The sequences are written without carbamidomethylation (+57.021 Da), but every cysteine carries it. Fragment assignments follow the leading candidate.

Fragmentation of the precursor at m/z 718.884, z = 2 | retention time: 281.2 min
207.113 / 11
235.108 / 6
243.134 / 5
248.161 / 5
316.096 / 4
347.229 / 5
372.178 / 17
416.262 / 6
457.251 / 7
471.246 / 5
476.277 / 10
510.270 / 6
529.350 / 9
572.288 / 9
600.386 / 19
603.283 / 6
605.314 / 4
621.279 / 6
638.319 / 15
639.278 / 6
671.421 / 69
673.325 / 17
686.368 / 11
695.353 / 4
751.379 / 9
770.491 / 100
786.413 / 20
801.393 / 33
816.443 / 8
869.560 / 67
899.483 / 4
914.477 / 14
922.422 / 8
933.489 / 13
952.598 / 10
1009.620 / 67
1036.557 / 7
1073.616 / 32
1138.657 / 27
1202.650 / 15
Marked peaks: 416.262 y4 | 529.350 y5 | 600.386 y6 | 671.421 y7 | 770.491 y8 | 869.560 y9 | 1073.616 y11 | 1202.650 y12 | 235.108 b2 | 952.598 y10-CH4SO | 1009.620 y11-CH4SO | 1138.657 y12-CH4SO | 603.283 b6-CH4SO | 207.113 a2
Candidate peptides:
* SFEGM(+15.99)VVAALLAGR	99%
Modifications: oxidation on M5
Explained intensity: 64%
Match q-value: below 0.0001
Protein: Trophoblast glycoprotein (TPBG, Q13641)
Protein positions: 194-207
Taxon: Homo sapiens

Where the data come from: The study covers Homo sapiens and Toxoplasma gondii RH. The study tests whether the transcription factors AP2XII-1 and AP2XI-2 repress merozoite genes in Toxoplasma tachyzoites. Human fibroblasts were infected with an RH strain in which both factors carry auxin-inducible degrons. The cells were treated with indole-3-acetic acid for 24, 32 or 48 h or mock-treated, and whole-proteome changes were measured in three biological replicates per condition. The protease used was trypsin. Instrument | Q Exactive HF.